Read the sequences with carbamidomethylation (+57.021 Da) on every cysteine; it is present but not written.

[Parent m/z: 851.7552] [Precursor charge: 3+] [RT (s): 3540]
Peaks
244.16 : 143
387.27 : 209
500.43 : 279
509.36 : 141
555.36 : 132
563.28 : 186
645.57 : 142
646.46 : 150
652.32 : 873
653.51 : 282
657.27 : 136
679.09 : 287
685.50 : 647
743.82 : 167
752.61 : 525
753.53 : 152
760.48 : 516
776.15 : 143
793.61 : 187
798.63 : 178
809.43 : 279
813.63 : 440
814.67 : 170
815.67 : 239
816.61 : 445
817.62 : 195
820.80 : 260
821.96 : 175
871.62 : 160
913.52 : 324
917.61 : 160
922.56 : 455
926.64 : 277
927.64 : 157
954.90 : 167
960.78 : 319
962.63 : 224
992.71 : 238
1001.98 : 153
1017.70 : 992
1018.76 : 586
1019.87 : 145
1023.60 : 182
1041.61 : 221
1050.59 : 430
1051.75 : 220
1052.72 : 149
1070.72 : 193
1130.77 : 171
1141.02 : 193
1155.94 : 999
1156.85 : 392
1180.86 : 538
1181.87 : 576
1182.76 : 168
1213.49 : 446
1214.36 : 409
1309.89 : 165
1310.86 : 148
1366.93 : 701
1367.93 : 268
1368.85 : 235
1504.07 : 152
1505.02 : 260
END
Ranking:
- KN[Deamidated]CELFEKHGEYGFQNALIVR - 85%
- another sequence or form - 15%
Precursor error: -1.7 ppm
Explained intensity: 54%
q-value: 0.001
Fragment matches: [(244.16, "b2"), (387.27, "y3 or b3-NH3"), (500.43, "y4"), (509.36, "y9^2"), (646.46, "b5"), (685.50, "y6"), (752.61, "y13^2"), (793.61, "b6"), (809.43, "y20^3"), (813.63, "y7"), (814.67, "y7 13C"), (816.61, "y14^2"), (922.56, "b7"), (954.90, "y16^2"), (960.78, "y8"), (1017.70, "y9"), (1018.76, "y9 13C"), (1050.59, "b8"), (1051.75, "b8 13C"), (1141.02, "b19^2"), (1155.94, "y19^2"), (1180.86, "y10"), (1213.49, "y20^2"), (1309.89, "y11"), (1310.86, "y11 13C"), (1366.93, "y12"), (1367.93, "y12 13C"), (1504.07, "y13")]

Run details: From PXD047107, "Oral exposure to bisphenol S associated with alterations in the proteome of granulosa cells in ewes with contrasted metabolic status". Sample: Ovis aries. Experimental condition: strain: Ile-de-France; material: granulosa cells from preovulatory follicles; fraction: gel band 2. The enzyme used for digestion was trypsin. Mass spectrometer used: LTQ Orbitrap Velos. Low-resolution MS/MS; allow 0.5 m/z on fragment masses.